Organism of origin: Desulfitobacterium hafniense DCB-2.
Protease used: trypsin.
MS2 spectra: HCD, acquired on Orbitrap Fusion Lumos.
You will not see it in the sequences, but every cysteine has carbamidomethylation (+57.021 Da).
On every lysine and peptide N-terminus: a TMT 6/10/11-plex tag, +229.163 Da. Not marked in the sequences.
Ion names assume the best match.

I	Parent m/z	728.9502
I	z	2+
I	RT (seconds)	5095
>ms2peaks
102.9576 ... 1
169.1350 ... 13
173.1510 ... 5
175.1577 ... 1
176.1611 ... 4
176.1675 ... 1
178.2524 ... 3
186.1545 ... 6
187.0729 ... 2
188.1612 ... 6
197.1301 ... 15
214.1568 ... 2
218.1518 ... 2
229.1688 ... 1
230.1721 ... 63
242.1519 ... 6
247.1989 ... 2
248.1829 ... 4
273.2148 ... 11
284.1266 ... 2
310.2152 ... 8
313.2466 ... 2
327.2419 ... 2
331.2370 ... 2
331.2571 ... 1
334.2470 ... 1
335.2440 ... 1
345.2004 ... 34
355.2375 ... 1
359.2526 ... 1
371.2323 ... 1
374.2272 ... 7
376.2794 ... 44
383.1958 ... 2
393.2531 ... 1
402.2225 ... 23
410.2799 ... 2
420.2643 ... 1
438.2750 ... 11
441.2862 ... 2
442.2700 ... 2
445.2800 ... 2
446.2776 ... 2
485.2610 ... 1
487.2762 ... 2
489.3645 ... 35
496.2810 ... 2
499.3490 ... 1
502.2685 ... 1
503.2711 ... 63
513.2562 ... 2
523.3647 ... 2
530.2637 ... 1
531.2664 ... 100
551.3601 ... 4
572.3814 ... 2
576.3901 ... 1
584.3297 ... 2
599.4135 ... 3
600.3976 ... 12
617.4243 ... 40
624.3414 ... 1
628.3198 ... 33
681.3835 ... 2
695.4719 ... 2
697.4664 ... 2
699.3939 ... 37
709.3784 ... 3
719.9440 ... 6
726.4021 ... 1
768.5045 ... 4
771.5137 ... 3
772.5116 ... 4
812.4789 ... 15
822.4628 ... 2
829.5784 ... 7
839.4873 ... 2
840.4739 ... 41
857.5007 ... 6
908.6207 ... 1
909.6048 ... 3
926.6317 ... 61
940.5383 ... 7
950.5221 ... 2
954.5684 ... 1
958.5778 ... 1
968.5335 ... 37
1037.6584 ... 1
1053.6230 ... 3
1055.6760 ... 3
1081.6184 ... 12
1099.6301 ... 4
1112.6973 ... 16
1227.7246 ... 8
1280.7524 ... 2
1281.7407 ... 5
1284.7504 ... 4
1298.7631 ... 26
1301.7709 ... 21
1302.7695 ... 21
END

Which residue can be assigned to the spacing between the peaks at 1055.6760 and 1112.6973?
Peak-to-peak difference 57.0213; matches glycine (G), residue mass 57.0215.

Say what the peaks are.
[(169.14, "int(PV-CO)"), (187.07, "int(GE)"), (197.13, "int(PV)"), (214.16, "int(IQ-CO)"), (230.17, "whole tag"), (242.15, "int(IQ)"), (284.13, "int(GEP)"), (310.22, "int(PVI)"), (345.20, "b1"), (355.24, "int(IQL)"), (359.25, "y1-NH3"), (374.23, "a2"), (376.28, "y1"), (383.20, "int(GEPV)"), (402.22, "b2"), (438.28, "int(PVIQ)"), (489.36, "y2"), (503.27, "a3"), (513.26, "b3-H2O"), (531.27, "b3"), (551.36, "int(PVIQL)"), (599.41, "y3-H2O"), (600.40, "y3-NH3"), (617.42, "y3"), (628.32, "b4"), (709.38, "b5-H2O"), (719.94, "parent-H2O++"), (812.48, "a6"), (822.46, "b6-H2O"), (829.58, "y5"), (840.47, "b6"), (909.60, "y6-NH3"), (926.63, "y6"), (940.54, "a7"), (950.52, "b7-H2O"), (968.53, "b7"), (1037.66, "y7-H2O"), (1053.62, "a8"), (1055.68, "y7"), (1081.62, "b8"), (1112.70, "y8")]

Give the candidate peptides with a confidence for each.
DGEPVIQLK, 0.99

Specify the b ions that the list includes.
b1, b2, b3, b4, b6, b7 and b8.

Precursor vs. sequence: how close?
That is an error of +10.7 ppm, since the calculated m/z is 728.9424.